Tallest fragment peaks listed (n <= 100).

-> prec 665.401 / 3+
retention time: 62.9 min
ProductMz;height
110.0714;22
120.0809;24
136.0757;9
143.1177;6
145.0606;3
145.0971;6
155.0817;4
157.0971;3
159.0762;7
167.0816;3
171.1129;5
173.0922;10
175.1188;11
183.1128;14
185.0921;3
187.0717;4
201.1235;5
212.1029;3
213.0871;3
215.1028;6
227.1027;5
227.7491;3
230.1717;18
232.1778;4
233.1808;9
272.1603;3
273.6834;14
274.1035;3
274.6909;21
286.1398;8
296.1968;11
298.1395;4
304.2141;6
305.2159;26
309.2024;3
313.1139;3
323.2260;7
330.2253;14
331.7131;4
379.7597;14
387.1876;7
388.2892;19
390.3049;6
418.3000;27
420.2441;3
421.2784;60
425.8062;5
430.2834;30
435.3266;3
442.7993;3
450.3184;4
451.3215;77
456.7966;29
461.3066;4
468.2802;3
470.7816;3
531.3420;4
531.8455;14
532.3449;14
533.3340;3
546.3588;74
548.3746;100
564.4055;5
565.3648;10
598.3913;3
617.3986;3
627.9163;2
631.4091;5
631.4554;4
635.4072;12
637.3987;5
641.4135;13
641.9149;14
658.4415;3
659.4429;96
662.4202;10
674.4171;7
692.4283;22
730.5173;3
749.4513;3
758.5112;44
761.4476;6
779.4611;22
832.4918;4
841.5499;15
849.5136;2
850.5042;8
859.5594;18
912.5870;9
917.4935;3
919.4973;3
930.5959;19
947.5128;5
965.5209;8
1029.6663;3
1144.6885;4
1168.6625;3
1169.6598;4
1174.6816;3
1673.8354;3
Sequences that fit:
1. [TMTpro]-IQIVTAVDASGSPK[TMTpro] (firm)
PTMs: a TMTpro tag on the N-terminus and a TMTpro tag on K14 | Molecular formula: C76[13C]14H154N18[15N]4O27 | Monoisotopic mass: 1993.1705 Da | Matched intensity: 61% | Bonds covered: 13 of 13 | Protein: Nuclear receptor subfamily 2 group C member 2 (NR2C2, P49116) | Protein positions: 35-48 | Neutral mass: 1993.181 Da | Order taken from the database: none
Labelled peaks: 548.37 y2, 659.44 b3, 451.32 y1, 546.36 b2, 758.51 b4, 418.30 b1, 305.22 cleaved tag, 692.43 y4, 779.46 y5, 274.69 y2++, 930.60 b6, 859.56 b5, 841.55 b5-H2O, 183.11 VT-H2O internal, 635.41 y3, 173.09 TA internal, 912.59 b6-H2O, 286.14 AVD internal, 965.52 y7, 850.50 y6, 387.19 TAVD internal, 159.08 AS internal, 674.42 y4-H2O, 390.30 a1, 215.10 VD internal, 145.10 TA-CO internal, 143.12 AV-CO internal, 761.45 y5-H2O, 947.51 y7-H2O, 171.11 AV internal, 201.12 VT internal, 155.08 TA-H2O internal, 187.07 DA internal, 1144.69 b8, 832.49 y6-H2O, 185.09 SP internal, 157.10 SP-CO internal, 730.52 a4, 617.40 y3-H2O, 272.16 VTA internal, 274.10 DAS internal, 309.20 y3-H2O++, 167.08 SP-H2O internal, 1029.67 b7, 145.06 SG internal

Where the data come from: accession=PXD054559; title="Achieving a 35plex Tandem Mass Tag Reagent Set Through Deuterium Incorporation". Source organism: Homo sapiens. Sample details: material: cells. Proteins were proteolysed with trypsin. Peptides were fragmented with HCD.